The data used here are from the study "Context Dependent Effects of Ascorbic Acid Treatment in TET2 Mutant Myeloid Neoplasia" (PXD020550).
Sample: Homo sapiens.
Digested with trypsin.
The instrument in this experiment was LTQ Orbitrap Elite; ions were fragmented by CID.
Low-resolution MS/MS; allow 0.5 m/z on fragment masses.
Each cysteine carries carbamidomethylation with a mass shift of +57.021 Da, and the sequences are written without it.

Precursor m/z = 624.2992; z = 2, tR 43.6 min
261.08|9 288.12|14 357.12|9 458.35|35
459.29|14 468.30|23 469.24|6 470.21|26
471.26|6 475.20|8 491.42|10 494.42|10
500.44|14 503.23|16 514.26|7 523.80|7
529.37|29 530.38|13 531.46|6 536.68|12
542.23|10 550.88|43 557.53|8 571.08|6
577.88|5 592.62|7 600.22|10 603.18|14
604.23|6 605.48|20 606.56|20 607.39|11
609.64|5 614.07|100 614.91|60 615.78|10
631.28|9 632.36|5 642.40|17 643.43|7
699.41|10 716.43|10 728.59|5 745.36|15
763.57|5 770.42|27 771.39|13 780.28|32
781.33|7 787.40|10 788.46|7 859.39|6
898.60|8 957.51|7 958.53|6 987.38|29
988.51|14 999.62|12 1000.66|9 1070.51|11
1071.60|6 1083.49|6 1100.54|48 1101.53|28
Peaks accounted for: 261.08 [y2 +IE], 503.23 [y4 +NQ], 780.28 [y6 +YN], 468.30 [b5], 631.28 [b6 +Y], 745.36 [b7 +N], 859.39 [b8 +N], 987.38 [b9 +Q], 1100.54 [b10 +I], 600.22 [y5-NH3], 1083.49 [b10-NH3], 469.24 [b5 M+1], 781.33 [y6 M+1], 988.51 [b9 M+1], 1101.53 [b10 M+1]
Proposed peptides:
1. LAPDAYNNQIE [0.99]
PTMs: none
Explained intensity: 26%
Cleavages seen: 6 of 10
Organism: Homo sapiens
Precursor neutral mass: 1246.584 Da
Residues whose order the peaks leave open: L1-A5